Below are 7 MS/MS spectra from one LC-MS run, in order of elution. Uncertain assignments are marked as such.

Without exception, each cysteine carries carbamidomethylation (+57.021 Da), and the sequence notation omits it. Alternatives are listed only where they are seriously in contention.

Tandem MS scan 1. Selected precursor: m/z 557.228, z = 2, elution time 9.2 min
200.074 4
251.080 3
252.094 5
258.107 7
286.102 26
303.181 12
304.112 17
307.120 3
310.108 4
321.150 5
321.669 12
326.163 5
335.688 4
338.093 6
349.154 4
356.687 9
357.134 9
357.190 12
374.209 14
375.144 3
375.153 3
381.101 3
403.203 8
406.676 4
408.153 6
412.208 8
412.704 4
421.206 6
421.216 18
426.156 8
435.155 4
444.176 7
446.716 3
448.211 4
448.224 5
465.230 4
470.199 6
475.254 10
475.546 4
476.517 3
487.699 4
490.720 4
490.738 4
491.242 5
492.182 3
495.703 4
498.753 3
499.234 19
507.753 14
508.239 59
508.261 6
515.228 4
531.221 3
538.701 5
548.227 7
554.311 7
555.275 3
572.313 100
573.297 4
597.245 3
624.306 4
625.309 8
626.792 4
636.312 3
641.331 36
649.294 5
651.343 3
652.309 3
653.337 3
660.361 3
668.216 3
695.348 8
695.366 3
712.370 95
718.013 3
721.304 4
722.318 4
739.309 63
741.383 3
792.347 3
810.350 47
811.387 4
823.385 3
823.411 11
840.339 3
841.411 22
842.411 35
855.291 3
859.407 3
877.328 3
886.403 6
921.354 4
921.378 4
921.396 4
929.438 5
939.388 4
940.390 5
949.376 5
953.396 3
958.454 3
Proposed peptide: SSEAS(+79.97)PTAQR 0.99
Cleavages seen: 7 of 9; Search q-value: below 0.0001; Protein's organism: Homo sapiens
Assigned peaks: 303.181 [y2 +QR], 374.209 [y3 +A], 475.254 [y4 +T], 572.313 [y5 +P], 739.309 [y6 +S(+79.97)], 810.350 [y7 +A], 939.388 [y8 +E], 470.199 [y8(2+)], 304.112 [b3 +SSE], 375.153 [b4 +A], 357.190 [y3-17], 554.311 [y5-18], 641.331 [y6-98], 721.304 [y6-18], 712.370 [y7-98], 792.347 [y7-18], 356.687 [y7-98(2+)], 841.411 [y8-98], 921.378 [y8-18], 421.216 [y8-98(2+)], 286.102 [b3-18], 357.134 [b4-18], 444.176 [b5-98], 508.239 [prec-98(2+)], 548.227 [prec-18(2+)], 940.390 [y8 isotope]

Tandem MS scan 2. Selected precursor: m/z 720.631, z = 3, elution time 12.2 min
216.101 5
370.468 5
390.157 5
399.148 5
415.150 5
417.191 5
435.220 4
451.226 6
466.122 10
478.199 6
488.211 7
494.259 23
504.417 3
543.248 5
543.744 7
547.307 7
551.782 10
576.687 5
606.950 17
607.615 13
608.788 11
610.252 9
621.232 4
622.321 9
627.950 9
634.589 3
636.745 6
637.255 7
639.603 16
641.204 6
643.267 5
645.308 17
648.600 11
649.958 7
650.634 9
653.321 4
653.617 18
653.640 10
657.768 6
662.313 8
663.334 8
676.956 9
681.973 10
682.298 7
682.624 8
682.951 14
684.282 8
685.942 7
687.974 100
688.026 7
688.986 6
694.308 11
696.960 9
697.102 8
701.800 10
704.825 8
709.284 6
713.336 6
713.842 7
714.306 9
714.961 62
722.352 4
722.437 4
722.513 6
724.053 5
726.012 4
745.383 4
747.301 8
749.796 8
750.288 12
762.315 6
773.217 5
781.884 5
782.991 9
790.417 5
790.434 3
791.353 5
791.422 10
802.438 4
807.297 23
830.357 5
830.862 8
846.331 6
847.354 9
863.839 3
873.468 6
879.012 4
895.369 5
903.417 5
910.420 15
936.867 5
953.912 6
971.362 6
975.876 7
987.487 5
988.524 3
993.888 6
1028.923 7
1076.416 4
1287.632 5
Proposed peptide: NEQEHHAGGDS(+79.97)QKDIMQR 0.90
Cleavages seen: 9 of 17; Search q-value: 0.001; Protein's organism: Homo sapiens
Assigned peaks: 547.307 [y4], 790.417 [y6 +KD], 543.248 [y8(2+) +S(+79.97)Q], 657.768 [y11(2+) +GGD], 830.357 [y14(2+) +HHA], 639.603 [y16(3+) +QE], 682.624 [y17(3+) +E], 749.796 [b13(2+)], 807.297 [b14(2+) +D], 863.839 [b15(2+) +I], 417.191 [y3-17], 645.308 [y5-17], 451.226 [y7-17(2+)], 987.487 [y8-98], 494.259 [y8-98(2+)], 608.788 [y11-98(2+)], 1287.632 [y12-98], 684.282 [y12-18(2+)], 621.232 [b5-17], 636.745 [b12-98(2+)], 216.101 [a2], 687.974 [prec-98(3+)], 714.961 [prec-17(3+)], 830.862 [y14(2+) isotope]

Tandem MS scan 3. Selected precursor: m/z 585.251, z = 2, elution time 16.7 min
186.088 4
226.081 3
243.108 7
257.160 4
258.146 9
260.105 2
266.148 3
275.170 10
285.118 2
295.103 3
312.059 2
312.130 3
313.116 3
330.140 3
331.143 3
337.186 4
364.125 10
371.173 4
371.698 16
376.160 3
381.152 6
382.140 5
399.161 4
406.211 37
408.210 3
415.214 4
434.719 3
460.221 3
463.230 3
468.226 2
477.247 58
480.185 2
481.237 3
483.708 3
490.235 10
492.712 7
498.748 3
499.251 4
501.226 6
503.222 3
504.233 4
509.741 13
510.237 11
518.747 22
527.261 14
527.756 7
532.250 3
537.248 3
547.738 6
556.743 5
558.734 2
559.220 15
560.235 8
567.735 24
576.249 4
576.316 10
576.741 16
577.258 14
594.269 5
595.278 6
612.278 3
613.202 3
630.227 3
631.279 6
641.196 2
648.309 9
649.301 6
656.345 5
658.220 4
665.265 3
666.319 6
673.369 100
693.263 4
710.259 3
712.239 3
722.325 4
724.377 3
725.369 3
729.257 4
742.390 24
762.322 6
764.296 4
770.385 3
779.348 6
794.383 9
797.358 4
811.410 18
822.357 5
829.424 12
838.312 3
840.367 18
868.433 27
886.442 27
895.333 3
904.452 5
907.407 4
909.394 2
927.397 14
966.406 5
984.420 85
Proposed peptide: GQGSS(+79.97)PVAMQK 0.99
Cleavages seen: 9 of 10; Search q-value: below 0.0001; Protein's organism: Homo sapiens
Assigned peaks: 275.170 [y2 +QK], 406.211 [y3 +M], 477.247 [y4 +A], 576.316 [y5 +V], 673.369 [y6 +P], 337.186 [y6(2+)], 840.367 [y7 +S(+79.97)], 927.397 [y8 +S], 984.420 [y9 +G], 492.712 [y9(2+)], 556.743 [y10(2+) +Q], 186.088 [b2 +GQ], 243.108 [b3 +G], 330.140 [b4 +S], 693.263 [b7 +S(+79.97)PV], 764.296 [b8 +A], 895.333 [b9 +M], 257.160 [y2-18], 258.146 [y2-17], 460.221 [y4-17], 656.345 [y6-17], 742.390 [y7-98], 822.357 [y7-18], 371.698 [y7-98(2+)], 829.424 [y8-98], 909.394 [y8-18], 415.214 [y8-98(2+)], 886.442 [y9-98], 966.406 [y9-18], 483.708 [y9-18(2+)], 547.738 [y10-18(2+)], 226.081 [b3-17], 312.130 [b4-18], 313.116 [b4-17], 399.161 [b5-98], 595.278 [b7-98], 666.319 [b8-98], 797.358 [b9-98], 665.265 [a7], 576.249 [prec-18(2+)], 576.741 [prec-17(2+)], 260.105 [int MQ], 312.059 [int GSS(+79.97)], 331.143 [int AMQ], 364.125 [int S(+79.97)PV], 527.261 [int PVAMQ]

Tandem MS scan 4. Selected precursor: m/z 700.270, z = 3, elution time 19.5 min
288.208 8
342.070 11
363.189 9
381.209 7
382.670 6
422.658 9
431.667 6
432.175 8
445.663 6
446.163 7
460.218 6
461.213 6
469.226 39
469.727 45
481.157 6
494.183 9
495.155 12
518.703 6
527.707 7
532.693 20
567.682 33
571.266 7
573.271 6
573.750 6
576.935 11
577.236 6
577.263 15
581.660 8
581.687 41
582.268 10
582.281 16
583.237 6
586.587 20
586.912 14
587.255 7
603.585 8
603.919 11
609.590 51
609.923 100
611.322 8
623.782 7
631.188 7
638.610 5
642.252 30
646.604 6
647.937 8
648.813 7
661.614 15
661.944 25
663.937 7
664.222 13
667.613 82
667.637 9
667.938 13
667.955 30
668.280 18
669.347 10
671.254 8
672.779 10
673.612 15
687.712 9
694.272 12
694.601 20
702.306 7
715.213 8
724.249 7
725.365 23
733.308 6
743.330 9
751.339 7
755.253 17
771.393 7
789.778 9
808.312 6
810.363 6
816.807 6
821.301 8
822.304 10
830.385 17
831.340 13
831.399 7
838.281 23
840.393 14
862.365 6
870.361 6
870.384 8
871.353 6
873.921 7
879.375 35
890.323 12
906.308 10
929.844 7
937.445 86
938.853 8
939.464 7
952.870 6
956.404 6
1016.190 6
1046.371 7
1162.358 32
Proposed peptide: SSS(+79.97)PCRT(+79.97)PEPDNDAHLR 0.60; alternatively S(+79.97)SSPCRT(+79.97)PEPDNDAHLR 0.25; alternatively SS(+79.97)SPCRT(+79.97)PEPDNDAHLR 0.15
The fragments leave the site open.
Protein's organism: Homo sapiens
Assigned peaks, assuming the first: 288.208 [y2 +LR], 611.322 [y5 +DAH], 725.365 [y6 +N], 363.189 [y6(2+)], 840.393 [y7 +D], 937.445 [y8 +P], 469.226 [y8(2+)], 582.281 [y10(2+) +PE], 672.779 [y11(2+) +T(+79.97)], 879.375 [y14(2+) +PCR], 586.587 [y14(3+)], 642.252 [y15(3+) +S(+79.97)], 342.070 [b3 +SSS(+79.97)], 755.253 [b6 +PCR], 1162.358 [b9 +T(+79.97)PE], 581.687 [b9(2+)], 687.712 [b11(2+) +PD], 906.308 [b15(2+)], 460.218 [y8-18(2+)], 573.271 [y10-18(2+)], 623.782 [y11-98(2+)], 830.385 [y14-98(2+)], 870.361 [y14-18(2+)], 838.281 [b7-98], 532.693 [b9-98(2+)], 667.613 [prec-98(3+)], 694.272 [prec-18(3+)], 694.601 [prec-17(3+)], 821.301 [int PCRT(+79.97)PE], 469.727 [y8(2+) isotope]

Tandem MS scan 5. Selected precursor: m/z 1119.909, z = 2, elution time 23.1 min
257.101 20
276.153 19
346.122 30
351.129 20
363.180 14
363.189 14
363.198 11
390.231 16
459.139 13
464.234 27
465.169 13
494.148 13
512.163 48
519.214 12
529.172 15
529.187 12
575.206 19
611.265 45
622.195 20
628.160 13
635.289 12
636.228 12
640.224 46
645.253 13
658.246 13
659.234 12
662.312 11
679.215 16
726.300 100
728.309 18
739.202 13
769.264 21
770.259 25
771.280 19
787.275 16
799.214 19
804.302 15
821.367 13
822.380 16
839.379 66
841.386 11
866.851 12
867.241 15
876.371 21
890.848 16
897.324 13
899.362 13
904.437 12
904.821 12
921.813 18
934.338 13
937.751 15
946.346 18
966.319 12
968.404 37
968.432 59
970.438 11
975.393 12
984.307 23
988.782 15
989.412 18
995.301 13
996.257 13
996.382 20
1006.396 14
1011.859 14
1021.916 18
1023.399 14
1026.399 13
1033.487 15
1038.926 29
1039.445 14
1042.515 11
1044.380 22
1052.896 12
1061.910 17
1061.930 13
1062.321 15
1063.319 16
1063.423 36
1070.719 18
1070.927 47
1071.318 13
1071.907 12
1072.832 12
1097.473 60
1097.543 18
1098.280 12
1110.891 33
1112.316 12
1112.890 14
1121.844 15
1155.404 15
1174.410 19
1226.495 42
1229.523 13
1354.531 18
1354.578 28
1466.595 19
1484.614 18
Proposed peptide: ESES(+79.97)DQEQEEEIDM(+15.99)TSEK 0.95; alternatively ES(+79.97)ESDQEQEEEIDM(+15.99)TSEK 0.05
The fragments leave the site open.
Cleavages seen: 13 of 17; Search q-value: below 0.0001; Protein's organism: Homo sapiens
Assigned peaks, assuming the first: 276.153 [y2 +EK], 363.189 [y3 +S], 464.234 [y4 +T], 611.265 [y5 +M(+15.99)], 726.300 [y6 +D], 839.379 [y7 +I], 968.432 [y8 +E], 1097.473 [y9 +E], 1226.495 [y10 +E], 1354.578 [y11 +Q], 1011.859 [y16(2+)], 346.122 [b3 +ESE], 628.160 [b5 +S(+79.97)D], 821.367 [y7-18], 1466.595 [y12-17], 1006.396 [y17-98(2+)], 787.275 [b7-98], 867.241 [b7-18], 995.301 [b8-18], 1044.380 [b9-98], 1070.927 [prec-98(2+)], 1110.891 [prec-18(2+)]

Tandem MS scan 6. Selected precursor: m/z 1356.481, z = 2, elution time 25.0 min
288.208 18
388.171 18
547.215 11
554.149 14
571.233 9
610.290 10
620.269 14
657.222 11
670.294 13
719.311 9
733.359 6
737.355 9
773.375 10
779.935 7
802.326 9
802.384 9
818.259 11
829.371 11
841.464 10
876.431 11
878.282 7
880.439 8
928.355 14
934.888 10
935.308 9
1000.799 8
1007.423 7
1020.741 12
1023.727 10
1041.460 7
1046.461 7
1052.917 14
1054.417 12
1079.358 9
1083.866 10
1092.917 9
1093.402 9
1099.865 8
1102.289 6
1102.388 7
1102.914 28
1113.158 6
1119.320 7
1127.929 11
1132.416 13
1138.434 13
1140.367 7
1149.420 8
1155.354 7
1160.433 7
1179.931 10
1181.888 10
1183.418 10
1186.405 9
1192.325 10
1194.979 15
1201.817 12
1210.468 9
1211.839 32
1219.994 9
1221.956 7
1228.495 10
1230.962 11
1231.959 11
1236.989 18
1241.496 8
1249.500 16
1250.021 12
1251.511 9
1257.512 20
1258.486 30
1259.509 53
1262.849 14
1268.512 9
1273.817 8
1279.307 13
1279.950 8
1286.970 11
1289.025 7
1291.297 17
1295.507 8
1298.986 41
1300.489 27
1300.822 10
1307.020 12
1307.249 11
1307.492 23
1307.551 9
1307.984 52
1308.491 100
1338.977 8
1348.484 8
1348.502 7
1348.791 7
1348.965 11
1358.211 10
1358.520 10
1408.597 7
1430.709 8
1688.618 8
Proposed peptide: GPTSS(+79.97)PCEEEGDEGEEDRTS(+79.97)DLR 0.35; alternatively GPTS(+79.97)SPCEEEGDEGEEDRTS(+79.97)DLR 0.10; alternatively GPTSS(+79.97)PCEEEGDEGEEDRT(+79.97)SDLR 0.05
The fragments leave the site open.
Assigned peaks, assuming the first: 288.208 [y2 +LR], 1257.512 [y10], 1155.354 [b20(2+)], 1054.417 [y8-17], 1052.917 [y18-98(2+)], 1092.917 [y18-18(2+)], 1093.402 [y18-17(2+)], 1179.931 [y20-98(2+)], 878.282 [b8-18], 1307.492 [prec-98(2+)], 1307.984 [prec-98(2+) isotope], 1308.491 [prec-98(2+) 2nd isotope]

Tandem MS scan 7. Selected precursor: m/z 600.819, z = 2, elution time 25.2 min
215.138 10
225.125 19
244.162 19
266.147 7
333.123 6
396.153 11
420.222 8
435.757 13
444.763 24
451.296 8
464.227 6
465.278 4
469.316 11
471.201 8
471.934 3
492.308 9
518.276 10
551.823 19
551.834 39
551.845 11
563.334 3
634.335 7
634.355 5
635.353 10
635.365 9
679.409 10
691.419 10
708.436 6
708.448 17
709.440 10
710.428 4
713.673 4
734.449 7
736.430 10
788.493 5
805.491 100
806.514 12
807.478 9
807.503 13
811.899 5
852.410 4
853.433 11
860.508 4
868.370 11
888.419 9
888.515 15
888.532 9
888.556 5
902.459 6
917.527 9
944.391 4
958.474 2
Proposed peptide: TIT(+79.97)PPAAPKPK 0.99
Cleavages seen: 5 of 10; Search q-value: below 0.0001; Protein's organism: Homo sapiens
Assigned peaks: 244.162 [y2 +PK], 469.316 [y4 +PK], 708.436 [y7 +PAA], 805.491 [y8 +P], 215.138 [b2 +TI], 396.153 [b3 +T(+79.97)], 691.419 [y7-17], 888.532 [y9-98], 444.763 [y9-98(2+)], 634.355 [b7-98], 551.834 [prec-98(2+)], 266.147 [int PPA], 465.278 [int PAAPK]

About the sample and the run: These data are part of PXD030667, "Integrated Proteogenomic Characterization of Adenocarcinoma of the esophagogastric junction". The sample was obtained from Homo sapiens. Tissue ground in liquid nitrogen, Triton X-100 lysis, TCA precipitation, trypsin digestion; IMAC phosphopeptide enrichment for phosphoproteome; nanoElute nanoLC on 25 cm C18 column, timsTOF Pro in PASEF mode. Digestion of the proteins employed trypsin.